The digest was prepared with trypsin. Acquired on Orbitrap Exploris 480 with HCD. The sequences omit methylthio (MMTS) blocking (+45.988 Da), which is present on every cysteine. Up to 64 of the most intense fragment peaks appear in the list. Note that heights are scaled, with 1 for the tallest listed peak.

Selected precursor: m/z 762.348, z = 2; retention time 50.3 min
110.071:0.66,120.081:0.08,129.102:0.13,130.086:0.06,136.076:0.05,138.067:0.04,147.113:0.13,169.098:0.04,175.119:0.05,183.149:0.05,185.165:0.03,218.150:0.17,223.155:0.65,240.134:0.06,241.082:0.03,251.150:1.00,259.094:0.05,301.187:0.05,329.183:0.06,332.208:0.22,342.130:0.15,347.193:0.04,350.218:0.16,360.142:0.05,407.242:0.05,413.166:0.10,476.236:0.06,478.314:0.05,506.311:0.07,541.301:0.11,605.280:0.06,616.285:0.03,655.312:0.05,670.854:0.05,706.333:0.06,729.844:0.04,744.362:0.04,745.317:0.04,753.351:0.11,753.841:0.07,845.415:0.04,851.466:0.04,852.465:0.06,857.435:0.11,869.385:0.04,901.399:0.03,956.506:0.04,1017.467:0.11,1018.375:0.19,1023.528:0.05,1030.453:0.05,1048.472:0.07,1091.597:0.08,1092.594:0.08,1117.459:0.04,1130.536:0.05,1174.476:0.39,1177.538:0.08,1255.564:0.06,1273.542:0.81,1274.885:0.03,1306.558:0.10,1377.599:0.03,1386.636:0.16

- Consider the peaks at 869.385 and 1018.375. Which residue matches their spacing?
  gap=148.990; residue=cysteine (C) with methylthio (MMTS) blocking; residue mass=148.997

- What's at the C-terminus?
  K (lysine).

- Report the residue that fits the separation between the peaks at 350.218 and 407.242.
  With a residue mass of 57.021, glycine (G) matches the gap of 57.024.

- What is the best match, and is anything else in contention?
  1. HLVGVCYTEEEAK - 0.99

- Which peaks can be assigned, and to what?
  H immonium at 110.071, y1-H2O at 129.102, y1-NH3 at 130.086, Y immonium at 136.076, y1 at 147.113, y2 at 218.150, a2 at 223.155, int. EE-H2O at 241.082, b2 at 251.150, int. EE at 259.094, y3-H2O at 329.183, b3-H2O at 332.208, int. TEE-H2O at 342.130, y3 at 347.193, b3 at 350.218, int. TEE at 360.142, b4 at 407.242, y4 at 476.236, a5 at 478.314, b5 at 506.311, y5 at 605.280, b6 at 655.312, y6 at 706.333, p-H2O^2 at 753.351, p-NH3^2 at 753.841, y7 at 869.385, b8-H2O at 901.399, y8 at 1018.375, b9-H2O at 1030.453, b9 at 1048.472, y9 at 1117.459, y10 at 1174.476, y11 at 1273.542, b11 at 1306.558, b12 at 1377.599, y12 at 1386.636

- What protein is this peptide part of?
  Cytochrome c-1 (Cyc1, D3ZFQ8), residues 135 to 147.

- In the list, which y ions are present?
  y1, y2, y3, y4, y5, y6, y7, y8, y9, y10, y11 and y12.

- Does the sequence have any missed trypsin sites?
  Zero.

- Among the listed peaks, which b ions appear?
  b2, b3, b4, b5, b6, b9, b11 and b12.